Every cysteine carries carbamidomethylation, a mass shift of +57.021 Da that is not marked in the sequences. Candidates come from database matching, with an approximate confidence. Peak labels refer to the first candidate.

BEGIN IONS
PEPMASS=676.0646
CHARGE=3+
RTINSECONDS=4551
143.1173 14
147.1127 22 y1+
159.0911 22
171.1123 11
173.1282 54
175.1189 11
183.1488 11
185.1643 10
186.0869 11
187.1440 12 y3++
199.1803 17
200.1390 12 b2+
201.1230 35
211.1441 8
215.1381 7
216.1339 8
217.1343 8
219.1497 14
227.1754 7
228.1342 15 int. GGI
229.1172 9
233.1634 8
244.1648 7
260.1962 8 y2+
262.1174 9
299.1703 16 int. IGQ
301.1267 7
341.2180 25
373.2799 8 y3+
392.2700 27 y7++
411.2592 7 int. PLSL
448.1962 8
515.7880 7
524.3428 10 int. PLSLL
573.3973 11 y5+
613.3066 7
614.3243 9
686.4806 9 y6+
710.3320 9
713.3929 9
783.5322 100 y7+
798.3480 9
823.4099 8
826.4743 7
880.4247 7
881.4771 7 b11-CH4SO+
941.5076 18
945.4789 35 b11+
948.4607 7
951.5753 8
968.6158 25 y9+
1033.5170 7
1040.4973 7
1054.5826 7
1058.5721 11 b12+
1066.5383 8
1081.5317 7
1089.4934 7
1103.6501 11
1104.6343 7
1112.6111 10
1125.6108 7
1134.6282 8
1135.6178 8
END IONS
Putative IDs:
1. AKVAVM[Oxidation]GASGGIGQPLSLLLK, probability 90%
Mods: oxidation on M6; Molecular formula: C90H160N24O26S; Mass error: +3.1 ppm; Explained intensity: 39%; Bond coverage: 9 of 20; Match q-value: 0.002; Source protein: Malate dehydrogenase (A0A7M7Q803); Position in protein: 28-48; Observed mass: 2025.172 Da; Residues the ladder does not order: A1-K2, V3-G11, G13-Q14, S17-L18

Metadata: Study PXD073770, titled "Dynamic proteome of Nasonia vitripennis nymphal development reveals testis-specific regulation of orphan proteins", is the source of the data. Species: Nasonia vitripennis. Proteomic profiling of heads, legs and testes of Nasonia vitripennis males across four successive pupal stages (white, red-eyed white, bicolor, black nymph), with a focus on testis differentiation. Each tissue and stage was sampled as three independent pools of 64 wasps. Cleavage enzyme: trypsin. Which instrument? Q Exactive HF.